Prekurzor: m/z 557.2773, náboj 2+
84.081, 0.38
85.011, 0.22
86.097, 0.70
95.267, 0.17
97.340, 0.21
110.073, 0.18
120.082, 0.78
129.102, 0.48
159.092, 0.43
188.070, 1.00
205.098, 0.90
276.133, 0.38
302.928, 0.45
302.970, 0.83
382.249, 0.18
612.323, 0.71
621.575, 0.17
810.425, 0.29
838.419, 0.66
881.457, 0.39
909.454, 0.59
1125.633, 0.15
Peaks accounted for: 205.098 = y1 +W, 276.133 = y2 +A, 612.323 = b6, 838.419 = b8 +PE, 909.454 = b9 +A, 810.425 = a8, 881.457 = a9, 120.082 = imm F, 159.092 = imm W
Rank 1: RFGPPGPEAW
ID confidence: 0.90
Chemical formula: C53H72N14O13
Calculated monoisotopic mass: 1112.5403 Da
Cleavages seen: 3 of 9
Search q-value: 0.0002
Taxon: Homo sapiens
Measured neutral mass: 1112.540 Da

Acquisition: Origin (species): Homo sapiens. Sample details: strain: HEK293; material: cells; extract: FLAG immunoprecipitation. The protease here was trypsin. These are HCD spectra acquired on Q Exactive HF.